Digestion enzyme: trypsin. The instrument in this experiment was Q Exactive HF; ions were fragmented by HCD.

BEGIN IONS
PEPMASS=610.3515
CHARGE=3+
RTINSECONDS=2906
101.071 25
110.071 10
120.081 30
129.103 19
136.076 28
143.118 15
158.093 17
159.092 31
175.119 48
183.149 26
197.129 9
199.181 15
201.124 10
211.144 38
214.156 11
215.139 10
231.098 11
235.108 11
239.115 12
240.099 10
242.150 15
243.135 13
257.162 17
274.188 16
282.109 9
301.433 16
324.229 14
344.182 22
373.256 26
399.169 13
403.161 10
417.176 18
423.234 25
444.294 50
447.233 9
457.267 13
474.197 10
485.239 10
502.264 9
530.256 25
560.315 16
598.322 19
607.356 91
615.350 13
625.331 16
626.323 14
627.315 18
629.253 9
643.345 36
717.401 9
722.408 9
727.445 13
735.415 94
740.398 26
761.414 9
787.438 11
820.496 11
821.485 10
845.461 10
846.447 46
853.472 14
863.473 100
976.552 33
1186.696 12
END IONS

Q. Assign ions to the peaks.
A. {"y1": 175.119, "y2": 274.188, "y3": 373.256, "y4": 444.294, "y5": 607.356, "y6": 735.415, "y7": 863.473, "y8": 976.552, "y10": 1186.696, "b3": 417.176, "b4": 530.256, "b5": 643.345, "b6": 740.398, "y1-NH3": 158.093, "y2-NH3": 257.162, "y7-NH3": 846.447, "b3-H2O": 399.169, "b5-H2O": 625.331, "a4": 502.264, "a5": 615.350, "internal LP-CO": 183.149, "internal LP": 211.144, "internal IQ-CO": 214.156, "internal EL-CO": 215.139, "internal TE": 231.098, "internal YA": 235.108, "internal IQ": 242.150, "internal EL": 243.135, "internal LLP": 324.229, "internal TEL": 344.182, "internal TELL": 457.267, "imm(Q)": 101.071, "imm(Y)": 136.076, "imm(W)": 159.092}

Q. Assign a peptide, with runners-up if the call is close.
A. WTELLPLIQQYAVVR (confident)

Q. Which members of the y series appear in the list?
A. y1, y2, y3, y4, y5, y6, y7, y8 and y10.

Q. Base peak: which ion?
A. mz=863.473; ion=y7; description=the last 7 residues (QQYAVVR), charge 1+